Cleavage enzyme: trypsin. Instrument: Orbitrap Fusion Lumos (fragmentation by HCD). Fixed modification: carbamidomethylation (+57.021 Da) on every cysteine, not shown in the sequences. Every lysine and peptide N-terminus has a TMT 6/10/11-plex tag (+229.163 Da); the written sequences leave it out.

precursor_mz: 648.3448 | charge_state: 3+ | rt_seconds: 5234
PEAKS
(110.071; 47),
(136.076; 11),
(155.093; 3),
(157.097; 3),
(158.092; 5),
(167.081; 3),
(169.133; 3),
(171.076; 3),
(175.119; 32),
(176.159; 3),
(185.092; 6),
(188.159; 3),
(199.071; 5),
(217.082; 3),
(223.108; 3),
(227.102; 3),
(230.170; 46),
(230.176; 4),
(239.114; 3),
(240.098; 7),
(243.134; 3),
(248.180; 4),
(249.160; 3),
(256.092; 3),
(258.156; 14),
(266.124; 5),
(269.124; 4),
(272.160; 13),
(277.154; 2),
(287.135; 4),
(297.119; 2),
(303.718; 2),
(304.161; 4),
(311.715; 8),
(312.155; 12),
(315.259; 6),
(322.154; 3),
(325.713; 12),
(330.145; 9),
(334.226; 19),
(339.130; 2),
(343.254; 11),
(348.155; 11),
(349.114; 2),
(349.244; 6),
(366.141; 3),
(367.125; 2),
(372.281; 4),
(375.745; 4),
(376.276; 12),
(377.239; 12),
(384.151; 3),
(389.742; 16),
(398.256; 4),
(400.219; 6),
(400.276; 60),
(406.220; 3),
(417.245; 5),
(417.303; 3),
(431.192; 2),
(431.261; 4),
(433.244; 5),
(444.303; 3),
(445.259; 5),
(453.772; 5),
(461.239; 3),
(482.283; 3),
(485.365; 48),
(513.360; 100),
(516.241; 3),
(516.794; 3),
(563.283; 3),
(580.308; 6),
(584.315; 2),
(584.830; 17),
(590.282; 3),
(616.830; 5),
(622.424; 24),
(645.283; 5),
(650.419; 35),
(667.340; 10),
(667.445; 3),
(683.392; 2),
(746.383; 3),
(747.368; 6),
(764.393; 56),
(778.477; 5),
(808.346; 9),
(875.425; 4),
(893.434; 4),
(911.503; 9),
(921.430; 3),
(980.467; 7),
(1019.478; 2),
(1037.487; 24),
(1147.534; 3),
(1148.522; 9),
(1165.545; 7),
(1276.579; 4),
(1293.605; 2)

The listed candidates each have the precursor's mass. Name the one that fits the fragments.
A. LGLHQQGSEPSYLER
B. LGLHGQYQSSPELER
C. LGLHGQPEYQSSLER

Answer: A

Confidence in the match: very high, 99%
Peak assignments: 110.071 imm. H, 136.076 imm. Y, 157.097 internal PS-CO, 158.092 y1-NH3, 167.081 internal PS-H2O, 175.119 y1, 185.092 internal PS, 199.071 internal SE-H2O, 217.082 internal SE, 227.102 internal EP, 230.170 whole tag, 243.134 internal LE, 249.160 internal YL-CO, 266.124 internal HQ, 277.154 internal YL, 287.135 y2-NH3, 304.161 y2, 315.259 a1, 325.713 b4^2, 330.145 internal PSY-H2O, 343.254 b1, 348.155 internal PSY, 372.281 a2, 389.742 b5^2, 400.219 y3-NH3, 400.276 b2, 417.245 y3, 445.259 b6-NH3^2, 453.772 b6^2, 461.239 internal PSYL, 482.283 b7^2, 485.365 a3, 513.360 b3, 516.794 b8-H2O^2, 563.283 y4-NH3, 580.308 y4, 590.282 internal PSYLE, 622.424 a4, 650.419 b4, 667.340 y5, 746.383 y6-H2O, 747.368 y6-NH3, 764.393 y6, 778.477 b5, 875.425 y7-H2O, 893.434 y7, 980.467 y8, 1019.478 y9-H2O, 1037.487 y9, 1147.534 y10-H2O, 1148.522 y10-NH3, 1165.545 y10, 1276.579 y11-NH3, 1293.605 y11